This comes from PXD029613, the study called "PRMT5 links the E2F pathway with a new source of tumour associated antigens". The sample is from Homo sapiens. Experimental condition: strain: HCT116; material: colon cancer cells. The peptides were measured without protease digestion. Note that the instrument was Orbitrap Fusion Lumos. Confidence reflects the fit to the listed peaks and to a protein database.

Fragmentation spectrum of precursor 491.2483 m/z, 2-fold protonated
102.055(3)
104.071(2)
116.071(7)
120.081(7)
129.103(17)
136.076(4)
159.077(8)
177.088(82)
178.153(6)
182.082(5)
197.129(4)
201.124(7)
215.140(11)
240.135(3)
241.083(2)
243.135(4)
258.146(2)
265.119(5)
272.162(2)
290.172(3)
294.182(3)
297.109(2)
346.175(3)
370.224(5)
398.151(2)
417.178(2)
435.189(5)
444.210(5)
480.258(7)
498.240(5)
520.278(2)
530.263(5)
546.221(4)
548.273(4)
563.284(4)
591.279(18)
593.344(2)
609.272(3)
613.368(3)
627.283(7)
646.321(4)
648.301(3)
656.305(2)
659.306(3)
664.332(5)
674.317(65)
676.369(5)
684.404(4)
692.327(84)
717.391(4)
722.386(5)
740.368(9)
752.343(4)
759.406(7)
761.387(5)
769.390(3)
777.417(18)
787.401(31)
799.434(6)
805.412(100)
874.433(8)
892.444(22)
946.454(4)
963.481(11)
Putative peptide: KEGEFTLSA, very strong, 99%
Formula: C43H68N10O16; Mass error: +0.6 ppm; Intensity explained: 73%; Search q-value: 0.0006; From protein: Myosin phosphatase Rho-interacting protein (MPRIP, Q6WCQ1); Neutral mass: 980.482 Da; Residues the ladder does not order: K1-E2, G3-E4
Annotation:
102.055	E immonium
120.081	F immonium
159.077	y2-H2O
177.088	y2
197.129	TL-H2O internal
201.124	LS internal
215.140	TL internal
240.135	b2-H2O
258.146	b2
272.162	y3-H2O
290.172	y3
435.189	GEFT internal
444.210	b4
520.278	y5-H2O
563.284	a5
591.279	b5
664.332	a6
674.317	b6-H2O
692.327	b6
777.417	a7
787.401	b7-H2O
805.412	b7
874.433	b8-H2O
892.444	b8